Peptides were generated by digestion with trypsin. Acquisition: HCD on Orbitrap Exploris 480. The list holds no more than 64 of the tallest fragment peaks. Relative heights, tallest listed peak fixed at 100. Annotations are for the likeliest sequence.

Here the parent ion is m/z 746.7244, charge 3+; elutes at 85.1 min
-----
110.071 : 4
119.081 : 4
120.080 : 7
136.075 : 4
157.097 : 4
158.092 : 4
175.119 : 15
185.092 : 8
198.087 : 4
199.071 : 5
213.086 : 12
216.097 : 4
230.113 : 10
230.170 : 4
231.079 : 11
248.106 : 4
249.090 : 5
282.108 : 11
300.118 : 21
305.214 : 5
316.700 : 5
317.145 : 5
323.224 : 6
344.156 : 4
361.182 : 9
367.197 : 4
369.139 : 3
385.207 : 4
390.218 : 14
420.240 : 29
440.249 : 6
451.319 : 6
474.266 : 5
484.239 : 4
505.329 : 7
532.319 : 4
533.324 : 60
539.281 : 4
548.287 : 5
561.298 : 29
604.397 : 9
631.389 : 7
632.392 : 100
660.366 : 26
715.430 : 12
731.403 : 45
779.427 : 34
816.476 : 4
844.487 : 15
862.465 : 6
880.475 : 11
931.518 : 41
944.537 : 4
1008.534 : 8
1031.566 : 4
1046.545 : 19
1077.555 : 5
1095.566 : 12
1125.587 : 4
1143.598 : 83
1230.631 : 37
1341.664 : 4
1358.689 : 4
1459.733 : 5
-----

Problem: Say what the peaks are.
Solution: y1 +R 175.119 | y3 +GE 361.182 | y4 +L 474.266 | y5 +S 561.298 | y6 +V 660.366 | y7 +A 731.403 | y8 +L 844.487 | y9 +S 931.518 | y10 +D 1046.545 | y11 +P 1143.598 | y12 +S 1230.631 | y13 +Q 1358.689 | y14 +T 1459.733 | b1 +(tmtpro)-D 420.240 | b2 +I 533.324 | b3 +V 632.392 | b4 +M(ox) 779.427 | b5 +T 880.475 | b6 +Q 1008.534 | b7 +S 1095.566 | y1-NH3 158.092 | y3-NH3 344.156 | y11-H2O 1125.587 | y13-NH3 1341.664 | b4-CH4SO 715.430 | b5-CH4SO 816.476 | b5-H2O 862.465 | b6-CH4SO 944.537 | b7-CH4SO 1031.566 | b7-H2O 1077.555 | a2 505.329 | a3 604.397 | internal SP-CO 157.097 | internal SP 185.092 | internal QS-H2O 198.087 | internal PD 213.086 | internal QS 216.097 | internal TQ 230.113 | internal M(ox)T-H2O 231.079 | internal M(ox)T 249.090 | internal SPD-H2O 282.108 | internal SPD 300.118 | internal TQS 317.145 | internal PDSLA 484.239 | tag ion 305.214

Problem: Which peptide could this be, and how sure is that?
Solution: (tmtpro)-DIVM(ox)TQSPDSLAVSLGER 99%

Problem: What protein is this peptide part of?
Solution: Immunoglobulin kappa variable 4-1 (IGKV4-1, P06312), residues 21 to 38.

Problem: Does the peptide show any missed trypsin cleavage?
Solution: There are none.

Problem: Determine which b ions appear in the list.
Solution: b1, b2, b3, b4, b5, b6 and b7.